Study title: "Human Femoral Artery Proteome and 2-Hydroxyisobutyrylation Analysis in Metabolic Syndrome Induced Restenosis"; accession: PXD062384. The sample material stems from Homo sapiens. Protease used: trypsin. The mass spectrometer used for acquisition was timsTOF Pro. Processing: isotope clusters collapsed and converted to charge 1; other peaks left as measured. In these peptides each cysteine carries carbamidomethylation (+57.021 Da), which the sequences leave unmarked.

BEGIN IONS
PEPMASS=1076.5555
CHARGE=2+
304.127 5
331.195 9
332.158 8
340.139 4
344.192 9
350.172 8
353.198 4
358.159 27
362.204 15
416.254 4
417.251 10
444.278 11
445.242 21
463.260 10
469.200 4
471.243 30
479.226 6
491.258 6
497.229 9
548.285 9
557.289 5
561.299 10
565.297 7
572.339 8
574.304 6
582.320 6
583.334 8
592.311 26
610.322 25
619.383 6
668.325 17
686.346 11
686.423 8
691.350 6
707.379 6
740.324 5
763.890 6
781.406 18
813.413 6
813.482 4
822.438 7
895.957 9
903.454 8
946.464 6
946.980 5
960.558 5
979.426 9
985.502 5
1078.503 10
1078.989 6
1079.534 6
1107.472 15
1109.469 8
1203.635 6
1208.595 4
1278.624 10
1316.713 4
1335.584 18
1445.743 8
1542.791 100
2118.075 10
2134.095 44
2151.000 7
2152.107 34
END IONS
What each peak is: 331.195 (y3), 444.278 (y4), 572.339 (y5), 813.482 (y7), 960.558 (y8), 1203.635 (y10), 1445.743 (y12), 1542.791 (y13), 822.438 (y14++), 895.957 (y15++), 946.464 (y16++), 362.204 (b3), 610.322 (b5), 707.379 (b6), 813.413 (y14-H2O++), 344.192 (b3-H2O), 491.258 (b4-H2O), 592.311 (b5-H2O), 2152.107 (p), 332.158 (TFT-H2O internal), 350.172 (TFT internal)
What it could be:
#1 IFTFTPQNNEFQLQLSPK 99%
Modifications: none; Chemical formula: C100H150N24O29; Theoretical neutral mass: 2151.1001 Da; Mass error: -1.7 ppm; Matched intensity: 42%; Cleavages seen: 11 of 17; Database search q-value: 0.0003; Protein match: von Willebrand factor (VWF, P04275); Protein's organism: Homo sapiens; Observed mass: 2151.096 Da; Peptide ends: one end was not made by the enzyme; Order not fixed by the main ion series: I1-F2, Q7-N8, N9-E10, Q12-L13, S16-K18